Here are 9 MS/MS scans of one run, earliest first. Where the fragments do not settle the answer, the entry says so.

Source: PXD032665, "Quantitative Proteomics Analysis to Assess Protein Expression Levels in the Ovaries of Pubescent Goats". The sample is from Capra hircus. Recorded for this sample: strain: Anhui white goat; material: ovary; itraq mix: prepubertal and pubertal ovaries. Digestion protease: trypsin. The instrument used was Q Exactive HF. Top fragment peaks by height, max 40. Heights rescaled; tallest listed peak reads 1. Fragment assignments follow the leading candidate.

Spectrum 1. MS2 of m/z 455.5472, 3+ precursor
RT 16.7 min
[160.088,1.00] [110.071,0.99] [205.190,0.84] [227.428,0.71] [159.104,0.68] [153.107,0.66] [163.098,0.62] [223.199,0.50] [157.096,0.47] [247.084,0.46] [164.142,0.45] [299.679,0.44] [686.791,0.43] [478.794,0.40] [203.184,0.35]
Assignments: none
Sequences that fit: no confident match

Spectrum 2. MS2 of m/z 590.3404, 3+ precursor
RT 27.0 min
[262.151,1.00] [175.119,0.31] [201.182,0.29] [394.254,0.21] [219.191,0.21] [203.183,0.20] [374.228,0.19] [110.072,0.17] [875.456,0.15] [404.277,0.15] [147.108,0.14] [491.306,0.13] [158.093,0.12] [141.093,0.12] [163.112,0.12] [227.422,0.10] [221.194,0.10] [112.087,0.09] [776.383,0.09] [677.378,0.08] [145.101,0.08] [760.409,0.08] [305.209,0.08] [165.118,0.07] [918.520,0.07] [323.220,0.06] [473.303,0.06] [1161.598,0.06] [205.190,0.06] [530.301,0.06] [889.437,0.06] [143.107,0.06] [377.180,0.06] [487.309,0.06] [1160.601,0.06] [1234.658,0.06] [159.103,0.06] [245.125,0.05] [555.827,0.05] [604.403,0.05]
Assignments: none
Sequences that fit: no reliable match

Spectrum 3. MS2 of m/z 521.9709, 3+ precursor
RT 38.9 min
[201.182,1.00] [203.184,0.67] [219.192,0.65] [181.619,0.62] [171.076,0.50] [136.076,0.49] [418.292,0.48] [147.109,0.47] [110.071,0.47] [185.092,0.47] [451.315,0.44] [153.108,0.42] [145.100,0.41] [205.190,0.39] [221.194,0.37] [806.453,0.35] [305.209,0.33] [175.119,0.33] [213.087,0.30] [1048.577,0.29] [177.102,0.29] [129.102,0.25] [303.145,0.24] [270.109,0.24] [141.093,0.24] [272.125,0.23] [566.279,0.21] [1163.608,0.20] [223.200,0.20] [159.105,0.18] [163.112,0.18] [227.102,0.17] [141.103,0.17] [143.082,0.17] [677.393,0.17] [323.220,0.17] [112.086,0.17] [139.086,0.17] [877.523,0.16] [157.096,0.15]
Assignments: none
Sequences that fit: no peptide assigned

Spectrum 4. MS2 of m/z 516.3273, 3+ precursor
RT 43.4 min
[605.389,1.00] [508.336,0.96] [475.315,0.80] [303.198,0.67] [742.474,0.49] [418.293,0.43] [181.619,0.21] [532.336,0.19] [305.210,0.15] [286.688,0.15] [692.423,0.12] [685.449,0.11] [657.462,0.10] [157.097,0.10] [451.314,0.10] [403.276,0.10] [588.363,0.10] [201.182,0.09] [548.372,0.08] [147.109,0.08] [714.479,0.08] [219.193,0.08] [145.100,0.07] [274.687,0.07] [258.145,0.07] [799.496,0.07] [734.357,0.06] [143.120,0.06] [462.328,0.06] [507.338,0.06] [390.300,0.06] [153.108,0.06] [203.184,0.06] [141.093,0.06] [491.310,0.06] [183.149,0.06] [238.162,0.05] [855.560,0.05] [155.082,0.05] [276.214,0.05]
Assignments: none
Sequences that fit: no confident match

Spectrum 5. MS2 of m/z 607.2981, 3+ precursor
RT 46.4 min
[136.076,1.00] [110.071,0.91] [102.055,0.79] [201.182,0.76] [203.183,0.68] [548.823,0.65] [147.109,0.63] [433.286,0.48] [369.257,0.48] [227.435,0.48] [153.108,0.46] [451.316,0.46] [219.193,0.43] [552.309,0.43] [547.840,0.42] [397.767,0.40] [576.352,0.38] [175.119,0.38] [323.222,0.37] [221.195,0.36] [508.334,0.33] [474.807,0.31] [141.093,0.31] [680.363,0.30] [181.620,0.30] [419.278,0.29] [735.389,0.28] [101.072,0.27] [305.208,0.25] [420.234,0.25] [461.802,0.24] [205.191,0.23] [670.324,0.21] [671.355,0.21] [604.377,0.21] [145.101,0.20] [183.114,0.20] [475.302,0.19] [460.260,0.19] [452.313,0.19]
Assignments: none
Sequences that fit: no reliable match

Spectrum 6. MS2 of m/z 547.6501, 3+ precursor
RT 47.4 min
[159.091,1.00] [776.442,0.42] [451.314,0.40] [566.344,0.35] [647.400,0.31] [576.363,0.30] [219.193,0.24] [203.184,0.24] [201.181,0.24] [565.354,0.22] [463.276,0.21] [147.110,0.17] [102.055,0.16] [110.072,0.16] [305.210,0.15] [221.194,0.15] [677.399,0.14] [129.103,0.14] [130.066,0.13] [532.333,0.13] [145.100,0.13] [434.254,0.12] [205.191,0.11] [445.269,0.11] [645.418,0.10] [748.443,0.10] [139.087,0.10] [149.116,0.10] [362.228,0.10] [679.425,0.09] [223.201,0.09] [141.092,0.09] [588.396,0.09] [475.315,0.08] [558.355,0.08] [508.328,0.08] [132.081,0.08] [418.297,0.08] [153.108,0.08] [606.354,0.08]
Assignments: 451.314 y1 | 566.344 y2 | 679.425 y3 | 362.228 b1 | 463.276 b2 | 576.363 b3 | 647.400 b4 | 776.442 b5 | 445.269 b2-H2O | 558.355 b3-H2O | 748.443 a5 | 102.055 immonium E | 159.091 immonium W | 305.210 intact tag
Sequences that fit:
1) (itraq8)-GTLAEWIDK(itraq8) | 0.99
Chemical formula: C61[13C]14H121N17[15N]2O21; Calculated monoisotopic mass: 1639.9395 Da; Order taken from the database: none

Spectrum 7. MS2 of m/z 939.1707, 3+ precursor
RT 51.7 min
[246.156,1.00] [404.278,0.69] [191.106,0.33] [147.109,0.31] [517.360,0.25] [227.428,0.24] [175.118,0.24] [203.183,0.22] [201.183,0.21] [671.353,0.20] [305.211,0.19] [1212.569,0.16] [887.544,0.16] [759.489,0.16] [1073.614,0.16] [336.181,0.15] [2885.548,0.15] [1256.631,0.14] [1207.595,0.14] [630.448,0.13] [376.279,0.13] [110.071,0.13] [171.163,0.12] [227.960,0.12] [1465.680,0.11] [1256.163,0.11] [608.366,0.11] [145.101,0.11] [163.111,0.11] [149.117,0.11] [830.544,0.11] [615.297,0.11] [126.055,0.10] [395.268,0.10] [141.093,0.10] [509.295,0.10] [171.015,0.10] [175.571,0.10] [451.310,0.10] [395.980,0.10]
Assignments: 175.118 y1 | 246.156 y2 | 671.353 y6 | 336.181 y6^2 | 615.297 y12^2 | 404.278 b1 | 517.360 b2 | 630.448 b3 | 759.489 b4 | 887.544 b6 | 1073.614 b8 | 1212.569 y12-NH3 | 376.279 a1 | 305.211 intact tag
Sequences that fit:
1) (itraq8)-VLLEAGEGLVTVTPTTGSDGRPDAR | 0.90
Chemical formula: C113[13C]7H203N34[15N]O42; Calculated monoisotopic mass: 2814.5030 Da; Order taken from the database: A5-G6, E7-G8, L9-T13, P14-D19, G20-D23

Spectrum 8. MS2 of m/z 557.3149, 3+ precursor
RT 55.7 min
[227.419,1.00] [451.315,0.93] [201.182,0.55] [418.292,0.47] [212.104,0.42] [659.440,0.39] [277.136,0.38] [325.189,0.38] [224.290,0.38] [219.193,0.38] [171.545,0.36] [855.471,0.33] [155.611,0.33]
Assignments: none
Sequences that fit: unassigned

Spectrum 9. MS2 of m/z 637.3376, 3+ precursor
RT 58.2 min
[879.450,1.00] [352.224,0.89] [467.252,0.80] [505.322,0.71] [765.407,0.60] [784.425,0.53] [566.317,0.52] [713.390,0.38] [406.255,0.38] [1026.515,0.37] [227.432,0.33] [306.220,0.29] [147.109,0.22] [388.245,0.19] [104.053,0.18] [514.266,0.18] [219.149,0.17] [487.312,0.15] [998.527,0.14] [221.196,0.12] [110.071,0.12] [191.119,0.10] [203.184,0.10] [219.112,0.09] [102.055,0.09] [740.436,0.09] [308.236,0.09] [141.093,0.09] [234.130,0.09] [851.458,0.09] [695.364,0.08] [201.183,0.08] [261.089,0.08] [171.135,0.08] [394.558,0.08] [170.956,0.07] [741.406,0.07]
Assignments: none
Sequences that fit: no peptide assigned